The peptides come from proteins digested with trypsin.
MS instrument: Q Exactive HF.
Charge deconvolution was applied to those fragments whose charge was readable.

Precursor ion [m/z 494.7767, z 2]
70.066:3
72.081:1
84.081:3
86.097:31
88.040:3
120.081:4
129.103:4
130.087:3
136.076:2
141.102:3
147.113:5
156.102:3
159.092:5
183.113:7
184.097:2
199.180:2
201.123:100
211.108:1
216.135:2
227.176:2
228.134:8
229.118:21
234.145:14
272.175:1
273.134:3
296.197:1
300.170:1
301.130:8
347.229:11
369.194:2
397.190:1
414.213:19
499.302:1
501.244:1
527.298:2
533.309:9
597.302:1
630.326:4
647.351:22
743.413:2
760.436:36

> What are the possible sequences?
* DLLNWLSK: confident

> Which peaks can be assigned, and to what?
imm K-17 = 84.081, imm L/I = 86.097, a1 = 88.040, y1-18 = 129.103, y1-17 = 130.087, y1 = 147.113, imm W = 159.092, internal-LL-28 = 199.180, a2 = 201.123, b2-18 = 211.108, y2-18 = 216.135, internal-LL = 227.176, internal-LN = 228.134, b2 = 229.118, y2 = 234.145, internal-WL-28 = 272.175, internal-NW-28 = 273.134, internal-WL = 300.170, internal-NW = 301.130, y3 = 347.229, internal-LNW = 414.213, internal-NWLS = 501.244, internal-LLNW = 527.298, y4 = 533.309, y5-17 = 630.326, y5 = 647.351, y6-17 = 743.413, y6 = 760.436